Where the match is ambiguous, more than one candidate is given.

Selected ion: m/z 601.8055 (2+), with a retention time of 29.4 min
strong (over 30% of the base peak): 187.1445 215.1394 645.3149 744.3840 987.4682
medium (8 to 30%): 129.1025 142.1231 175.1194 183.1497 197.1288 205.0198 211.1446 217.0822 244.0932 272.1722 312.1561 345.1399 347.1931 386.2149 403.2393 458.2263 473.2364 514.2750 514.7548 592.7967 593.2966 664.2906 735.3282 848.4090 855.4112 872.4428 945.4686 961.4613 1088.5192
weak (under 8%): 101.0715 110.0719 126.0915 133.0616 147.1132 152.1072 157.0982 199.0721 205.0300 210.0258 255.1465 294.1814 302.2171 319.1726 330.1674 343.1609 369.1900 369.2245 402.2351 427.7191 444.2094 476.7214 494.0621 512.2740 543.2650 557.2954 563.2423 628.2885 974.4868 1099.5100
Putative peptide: VGTPLATEDSGR
Estimated probability: 99%
Not ruled out: -
Modified residues: none
Elemental formula: C49H83N15O20
Bonds covered: 8 of 11
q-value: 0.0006
Protein: Lysine-specific demethylase 4B (KDM4B, O94953)
Position in protein: 1063-1074
Taxon: Homo sapiens
Precursor neutral mass: 1201.596 Da
Order taken from the database: V1-G2, E8-D9, S10-G11
Peak labels: 473.2364 y9++ | 735.3282 y7 | 945.4686 y9 | 129.1025 a2 | 514.7548 y10-H2O++ | 175.1194 y1 | 664.2906 y6 | 848.4090 y8 | 593.2966 prec-NH3++ | 592.7967 prec-H2O++ | 319.1726 y3 | 543.2650 y11-H2O++ | 157.0982 b2 | 563.2423 y5
Likely interfering peptide: LTDQVMQNPR/2 at m/z 601.30, with 215.1394 b2 | 272.1722 y2 | 330.1674 b3 | 386.2149 y3 | 458.2263 b4 | 514.2750 y4 | 557.2954 b5 | 645.3149 y5 | 744.3840 y6 | 872.4428 y7 | 987.4682 y8 | 1088.5192 y9

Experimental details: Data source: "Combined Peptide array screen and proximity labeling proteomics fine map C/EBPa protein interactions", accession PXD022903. Species sampled: Homo sapiens. The sample: strain: NB4; material: cells; extract: neutravidin pulldown of biotinylated proteins; method: BioID, label-free DDA, Q Exactive HF-X. Digestion was done with trypsin. Fragmentation = HCD.